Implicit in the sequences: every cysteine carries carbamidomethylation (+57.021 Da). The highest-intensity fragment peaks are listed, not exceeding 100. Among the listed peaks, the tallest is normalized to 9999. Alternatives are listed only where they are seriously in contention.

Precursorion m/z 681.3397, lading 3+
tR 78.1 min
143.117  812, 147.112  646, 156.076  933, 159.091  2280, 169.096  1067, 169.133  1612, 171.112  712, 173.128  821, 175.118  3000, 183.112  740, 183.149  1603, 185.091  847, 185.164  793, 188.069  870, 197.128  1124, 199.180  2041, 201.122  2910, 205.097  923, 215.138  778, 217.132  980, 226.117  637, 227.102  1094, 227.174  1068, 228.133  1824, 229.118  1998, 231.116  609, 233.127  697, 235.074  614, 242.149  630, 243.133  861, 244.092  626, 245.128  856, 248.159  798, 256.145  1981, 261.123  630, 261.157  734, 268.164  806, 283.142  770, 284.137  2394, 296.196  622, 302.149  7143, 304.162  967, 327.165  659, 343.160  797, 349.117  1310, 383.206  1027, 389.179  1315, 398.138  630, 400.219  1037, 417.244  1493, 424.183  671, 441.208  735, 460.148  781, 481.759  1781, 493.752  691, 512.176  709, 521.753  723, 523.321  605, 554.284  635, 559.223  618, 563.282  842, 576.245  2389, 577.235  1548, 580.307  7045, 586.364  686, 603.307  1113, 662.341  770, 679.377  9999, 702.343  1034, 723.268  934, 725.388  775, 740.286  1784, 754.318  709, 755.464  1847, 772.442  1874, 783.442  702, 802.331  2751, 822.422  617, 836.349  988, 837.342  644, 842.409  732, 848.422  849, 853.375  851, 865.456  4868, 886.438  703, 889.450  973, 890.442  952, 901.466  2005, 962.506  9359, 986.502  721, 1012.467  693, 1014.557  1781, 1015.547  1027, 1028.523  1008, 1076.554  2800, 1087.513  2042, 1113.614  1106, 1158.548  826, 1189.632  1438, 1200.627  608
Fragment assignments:
* 175.118 = y1
* 304.162 = y2
* 417.244 = y3
* 580.307 = y4
* 679.377 = y5
* 865.456 = y6
* 962.506 = y7
* 481.759 = y7²⁺
* 1076.554 = y8
* 1189.632 = y9
* 229.118 = b2
* 343.160 = b3
* 577.235 = b5
* 740.286 = b6
* 853.375 = b7
* 400.219 = y3-NH3
* 563.282 = y4-NH3
* 848.422 = y6-NH3
* 559.223 = b5-H2O
* 723.268 = b6-NH3
* 836.349 = b7-NH3
* 201.122 = a2
* 199.180 = internal II-CO
* 215.138 = internal LE-CO
* 227.174 = internal II
* 228.133 = internal IN
* 235.074 = internal SM[Oxidation]
* 243.133 = internal LE
* 244.092 = internal EN
* 256.145 = internal PW-CO
* 284.137 = internal PW
* 349.117 = internal NSM[Oxidation]
* 383.206 = internal PWV
* 398.138 = internal SM[Oxidation]Y
* 512.176 = internal NSM[Oxidation]Y
* 159.091 = imm(W)
Possible sequences:
1. VENSM[Oxidation]YIINPWVYLER, probability 99%
PTMs: oxidation on M5; Precursor error: -0.3 ppm; Share of listed intensity explained: 53%; Bond coverage: 13 of 15; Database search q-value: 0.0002; Protein match: Protein LEG1 homolog (LEG1, Q6P5S2); Protein positions: 45-60; Measured neutral mass: 2040.997 Da; Residues whose order the peaks leave open: V1-E2, S4-M5

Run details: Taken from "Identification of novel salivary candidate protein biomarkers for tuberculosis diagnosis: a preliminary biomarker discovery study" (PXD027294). Biological source: Homo sapiens. Sample details: material: saliva. Digestion was done with trypsin. The mass spectrometer used was Q Exactive, with HCD as the fragmentation method.